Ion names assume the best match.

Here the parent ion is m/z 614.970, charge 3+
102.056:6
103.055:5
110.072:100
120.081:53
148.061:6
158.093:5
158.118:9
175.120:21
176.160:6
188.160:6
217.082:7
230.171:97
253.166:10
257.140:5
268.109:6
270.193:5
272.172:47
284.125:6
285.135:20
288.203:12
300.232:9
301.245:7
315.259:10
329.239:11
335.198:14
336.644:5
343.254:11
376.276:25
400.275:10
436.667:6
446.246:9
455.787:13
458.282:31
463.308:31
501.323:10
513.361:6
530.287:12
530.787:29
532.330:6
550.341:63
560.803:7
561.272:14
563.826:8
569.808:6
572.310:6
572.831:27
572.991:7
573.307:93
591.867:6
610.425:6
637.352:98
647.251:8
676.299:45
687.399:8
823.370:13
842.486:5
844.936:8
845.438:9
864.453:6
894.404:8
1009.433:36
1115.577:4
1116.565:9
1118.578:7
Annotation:
y1 +K[TMT6plex] 376.276
y2 +S 463.308
y3 +S 550.341
y4 +H 687.399
b2 +[TMT6plex]-SE 446.246
b3 +D 561.272
b4 +D 676.299
b5 +F 823.370
b6 +A 894.404
b7 +D 1009.433
y3-18 532.330
y4-18(2+) 335.198
Imm-E 102.056
Imm-H 110.072
Imm-F 120.081
whole tag 230.171
Proposed peptide: [TMT6plex]-SEDDFADFHSSK[TMT6plex] (99%)
Modified residues: a TMT 6/10/11-plex tag on the N-terminus and a TMT 6/10/11-plex tag on K12; Theoretical neutral mass: 1841.8838 Da; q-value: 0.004; Precursor neutral mass: 1841.888 Da

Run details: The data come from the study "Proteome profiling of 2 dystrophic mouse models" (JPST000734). Organism: Mus musculus. Recorded for this sample: strain: C57BL/6 background; material: tibialis anterior muscle; health: mixed: healthy and Duchenne muscular dystrophy models; time: 80 weeks of age; multiplexed genotypes: wild type, mdx, mdx52 (3 mice each); fraction: IEF fraction 28. The proteins underwent trypsin digestion. Fragmentation was carried out by HCD, with Q Exactive as the instrument.